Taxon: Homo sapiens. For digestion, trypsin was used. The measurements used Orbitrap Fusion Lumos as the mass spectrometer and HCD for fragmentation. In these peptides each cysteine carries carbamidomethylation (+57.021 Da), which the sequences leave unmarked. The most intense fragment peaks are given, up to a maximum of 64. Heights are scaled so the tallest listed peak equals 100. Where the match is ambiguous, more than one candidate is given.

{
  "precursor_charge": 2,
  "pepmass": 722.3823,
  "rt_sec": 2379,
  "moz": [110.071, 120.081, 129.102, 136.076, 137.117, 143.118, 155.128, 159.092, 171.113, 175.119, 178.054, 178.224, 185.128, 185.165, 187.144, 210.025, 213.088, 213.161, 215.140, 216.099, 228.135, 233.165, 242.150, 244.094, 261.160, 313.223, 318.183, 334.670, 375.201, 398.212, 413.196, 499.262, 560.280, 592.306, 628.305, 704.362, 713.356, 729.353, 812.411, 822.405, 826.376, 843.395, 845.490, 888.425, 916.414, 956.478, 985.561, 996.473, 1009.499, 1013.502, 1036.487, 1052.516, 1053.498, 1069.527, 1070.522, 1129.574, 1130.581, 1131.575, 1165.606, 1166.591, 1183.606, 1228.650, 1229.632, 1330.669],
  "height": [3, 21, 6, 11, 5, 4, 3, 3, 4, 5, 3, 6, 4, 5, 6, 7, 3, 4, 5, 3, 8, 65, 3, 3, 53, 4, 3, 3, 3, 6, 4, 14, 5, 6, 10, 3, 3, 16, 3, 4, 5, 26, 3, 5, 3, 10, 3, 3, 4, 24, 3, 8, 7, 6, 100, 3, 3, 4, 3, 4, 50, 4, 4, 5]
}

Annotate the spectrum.
155.128 → y1
398.212 → y3
499.262 → y4
628.305 → y5
729.353 → y6
843.395 → y7
956.478 → y8
1013.502 → y9
1070.522 → y10
1183.606 → y11
592.306 → y11(2+)
1330.669 → y12
261.160 → b2
137.117 → y1-18
826.376 → y7-17
413.196 → y7-18(2+)
996.473 → y9-17
1052.516 → y10-18
1053.498 → y10-17
1165.606 → y11-18
1166.591 → y11-17
233.165 → a2
143.118 → internal IG-28
171.113 → internal IG
216.099 → internal NT
228.135 → internal LN
244.094 → internal NE
318.183 → internal FIG
375.201 → internal FIGG
120.081 → immonium F

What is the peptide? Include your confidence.
LFIGGLNTETNEK(+8)
Confidence: 0.99

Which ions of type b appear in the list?
b2.